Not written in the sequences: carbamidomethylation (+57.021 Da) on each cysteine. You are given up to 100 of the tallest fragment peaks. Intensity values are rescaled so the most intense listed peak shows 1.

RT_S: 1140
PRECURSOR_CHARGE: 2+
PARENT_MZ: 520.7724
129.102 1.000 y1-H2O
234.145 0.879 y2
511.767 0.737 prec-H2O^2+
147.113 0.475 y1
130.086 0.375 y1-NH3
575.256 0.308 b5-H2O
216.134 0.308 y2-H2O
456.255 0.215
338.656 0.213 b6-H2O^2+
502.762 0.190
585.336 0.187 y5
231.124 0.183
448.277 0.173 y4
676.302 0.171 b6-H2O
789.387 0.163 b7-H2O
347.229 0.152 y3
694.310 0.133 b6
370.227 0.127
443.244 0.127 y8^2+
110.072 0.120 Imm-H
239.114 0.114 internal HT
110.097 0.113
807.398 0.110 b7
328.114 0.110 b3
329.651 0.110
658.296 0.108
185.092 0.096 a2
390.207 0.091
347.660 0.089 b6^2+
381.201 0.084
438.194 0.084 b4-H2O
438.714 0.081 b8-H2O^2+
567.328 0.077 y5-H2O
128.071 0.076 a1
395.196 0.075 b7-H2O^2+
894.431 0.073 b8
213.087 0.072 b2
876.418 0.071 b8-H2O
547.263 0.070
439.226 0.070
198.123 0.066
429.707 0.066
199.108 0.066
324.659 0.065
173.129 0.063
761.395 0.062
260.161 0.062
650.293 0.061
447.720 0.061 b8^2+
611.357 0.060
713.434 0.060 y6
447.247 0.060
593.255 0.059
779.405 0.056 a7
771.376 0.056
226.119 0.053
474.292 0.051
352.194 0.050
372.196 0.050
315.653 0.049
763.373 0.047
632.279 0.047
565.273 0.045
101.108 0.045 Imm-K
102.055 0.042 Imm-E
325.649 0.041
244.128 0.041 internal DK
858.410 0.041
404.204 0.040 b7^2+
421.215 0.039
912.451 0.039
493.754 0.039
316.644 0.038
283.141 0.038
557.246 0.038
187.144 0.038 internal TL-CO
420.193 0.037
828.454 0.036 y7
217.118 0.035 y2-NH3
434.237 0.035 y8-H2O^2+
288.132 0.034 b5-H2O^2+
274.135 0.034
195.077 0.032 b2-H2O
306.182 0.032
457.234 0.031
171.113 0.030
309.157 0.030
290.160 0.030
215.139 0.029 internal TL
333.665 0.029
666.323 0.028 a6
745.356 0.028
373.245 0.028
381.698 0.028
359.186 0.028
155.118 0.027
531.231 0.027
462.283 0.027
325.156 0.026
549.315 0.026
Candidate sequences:
  [Delta:H(2)C(2)]-EGDKHTLSK (90%)
Calculated monoisotopic mass: 1039.5298 Da
Mass error: +0.4 ppm
Share of listed intensity explained: 69%
Bond coverage: 8 of 8
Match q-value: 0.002
From protein: Protein S100-A6 (S100A6, P06703)
Neutral mass: 1039.530 Da

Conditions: Sample origin: Homo sapiens. Recorded for this sample: run type: fraction series; material: kidney cortex biopsy, pooled; fraction: gel slice 24. The proteins had been digested by trypsin. Note that the instrument was Q Exactive HF.